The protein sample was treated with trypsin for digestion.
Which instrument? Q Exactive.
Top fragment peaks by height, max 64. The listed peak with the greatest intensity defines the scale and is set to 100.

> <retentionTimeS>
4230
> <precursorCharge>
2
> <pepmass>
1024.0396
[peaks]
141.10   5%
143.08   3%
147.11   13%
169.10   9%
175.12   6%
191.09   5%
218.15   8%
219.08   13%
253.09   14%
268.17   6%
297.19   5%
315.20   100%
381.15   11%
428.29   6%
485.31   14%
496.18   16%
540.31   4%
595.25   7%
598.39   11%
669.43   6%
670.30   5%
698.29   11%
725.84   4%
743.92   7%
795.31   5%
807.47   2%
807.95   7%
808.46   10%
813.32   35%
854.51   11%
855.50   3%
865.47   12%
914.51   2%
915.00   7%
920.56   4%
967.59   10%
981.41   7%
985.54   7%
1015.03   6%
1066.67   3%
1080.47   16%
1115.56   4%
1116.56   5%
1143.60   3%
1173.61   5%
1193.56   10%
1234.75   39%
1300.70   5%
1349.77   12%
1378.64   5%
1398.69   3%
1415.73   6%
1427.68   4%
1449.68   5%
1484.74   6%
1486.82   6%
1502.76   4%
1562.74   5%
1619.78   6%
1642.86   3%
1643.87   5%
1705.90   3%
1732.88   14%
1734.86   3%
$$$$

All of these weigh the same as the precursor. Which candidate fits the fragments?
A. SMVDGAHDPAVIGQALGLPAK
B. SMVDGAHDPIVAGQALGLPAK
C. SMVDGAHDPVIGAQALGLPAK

Answer: A

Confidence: 0.99
Ions assigned:
int PA-CO	141.10
y1	147.11
int PA	169.10
a2	191.09
y2	218.15
b2	219.08
int HD	253.09
int PAV	268.17
y3-H2O	297.19
y3	315.20
int DGAH	381.15
y4	428.29
y5	485.31
y6	598.39
y7	669.43
a7	670.30
b7	698.29
y15^2	743.92
b8-H2O	795.31
y17^2	807.95
b8	813.32
y9	854.51
y18^2	865.47
y19^2	915.00
y10	967.59
b10	981.41
parent-H2O^2	1015.03
y11	1066.67
b11	1080.47
b12	1193.56
y13	1234.75
y14	1349.77
b14	1378.64
b15	1449.68
y15	1486.82
b16	1562.74
b17	1619.78
b18	1732.88